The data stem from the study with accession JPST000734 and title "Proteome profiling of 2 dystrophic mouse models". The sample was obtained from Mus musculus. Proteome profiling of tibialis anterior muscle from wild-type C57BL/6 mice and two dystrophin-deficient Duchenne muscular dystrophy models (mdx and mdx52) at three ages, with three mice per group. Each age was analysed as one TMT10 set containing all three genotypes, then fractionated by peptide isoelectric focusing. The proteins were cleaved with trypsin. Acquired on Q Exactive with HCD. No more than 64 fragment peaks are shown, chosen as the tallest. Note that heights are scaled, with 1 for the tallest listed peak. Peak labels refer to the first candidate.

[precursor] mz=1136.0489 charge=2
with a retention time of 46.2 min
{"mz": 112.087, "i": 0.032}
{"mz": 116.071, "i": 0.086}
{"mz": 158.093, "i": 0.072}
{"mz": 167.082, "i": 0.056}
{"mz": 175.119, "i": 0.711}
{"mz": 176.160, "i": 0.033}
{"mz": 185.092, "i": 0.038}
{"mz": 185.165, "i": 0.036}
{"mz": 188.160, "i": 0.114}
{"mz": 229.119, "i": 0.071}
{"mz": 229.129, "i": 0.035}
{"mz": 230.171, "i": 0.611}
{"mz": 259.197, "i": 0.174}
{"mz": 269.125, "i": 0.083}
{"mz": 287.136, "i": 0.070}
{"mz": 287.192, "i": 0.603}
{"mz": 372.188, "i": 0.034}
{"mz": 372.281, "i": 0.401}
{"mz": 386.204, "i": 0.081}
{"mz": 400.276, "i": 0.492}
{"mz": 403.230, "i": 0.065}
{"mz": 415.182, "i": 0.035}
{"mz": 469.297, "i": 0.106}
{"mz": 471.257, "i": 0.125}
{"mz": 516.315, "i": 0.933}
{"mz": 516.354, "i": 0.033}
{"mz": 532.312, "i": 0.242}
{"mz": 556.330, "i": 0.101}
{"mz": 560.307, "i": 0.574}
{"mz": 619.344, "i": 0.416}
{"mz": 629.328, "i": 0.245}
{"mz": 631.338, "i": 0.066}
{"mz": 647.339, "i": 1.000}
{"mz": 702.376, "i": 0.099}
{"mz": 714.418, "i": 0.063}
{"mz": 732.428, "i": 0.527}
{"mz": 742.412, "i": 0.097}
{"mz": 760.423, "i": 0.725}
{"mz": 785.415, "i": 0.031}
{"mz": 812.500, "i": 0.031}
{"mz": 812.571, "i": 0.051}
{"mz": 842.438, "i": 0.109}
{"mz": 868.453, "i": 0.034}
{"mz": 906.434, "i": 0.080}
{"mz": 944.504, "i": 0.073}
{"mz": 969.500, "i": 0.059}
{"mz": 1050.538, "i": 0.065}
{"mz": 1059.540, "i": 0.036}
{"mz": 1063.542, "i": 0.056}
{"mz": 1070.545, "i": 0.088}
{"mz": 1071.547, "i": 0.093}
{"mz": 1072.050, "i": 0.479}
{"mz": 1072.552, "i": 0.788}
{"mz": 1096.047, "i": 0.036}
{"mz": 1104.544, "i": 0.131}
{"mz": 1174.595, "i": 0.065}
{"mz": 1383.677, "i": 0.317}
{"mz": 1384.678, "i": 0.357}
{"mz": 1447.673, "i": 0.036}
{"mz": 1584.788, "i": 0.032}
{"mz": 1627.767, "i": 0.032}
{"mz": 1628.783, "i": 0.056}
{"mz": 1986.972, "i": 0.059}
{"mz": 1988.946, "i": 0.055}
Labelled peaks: imm. R-NH3 = 112.087; y1-NH3 = 158.093; int(PS-H2O) = 167.082; y1 = 175.119; int(PS) = 185.092; int(DI) = 229.119; cleaved tag = 230.171; a1 = 259.197; y2-NH3 = 287.136; b1 = 287.192; a2 = 372.281; y3-NH3 = 386.204; b2 = 400.276; y3 = 403.230; int(PSET) = 415.182; y4 = 516.315; a3 = 532.312; b3 = 560.307; a4 = 619.344; b4-H2O = 629.328; y5 = 631.338; b4 = 647.339; y6 = 702.376; a5 = 732.428; b5-H2O = 742.412; b5 = 760.423; y7-CH4SO = 785.415; b7 = 944.504; b9 = 1174.595; y13-CH4SO = 1447.673
Putative peptide: (tmt)-GLC(cam)SLPSETTM(ox)M(ox)ADIVER
Assignment confidence: confident, 99%
Calculated monoisotopic mass: 2270.0795 Da
Matched intensity: 69%
Backbone bonds with an ion: 12 of 17
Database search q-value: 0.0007
Protein: Dimethylaniline monooxygenase [N-oxide-forming] 2 (Fmo2, Q8K2I3)
Position in protein: 395-412
Species: Mus musculus
Residues whose order the peaks leave open: P6-S7, E8-T9, T10-M12, V16-E17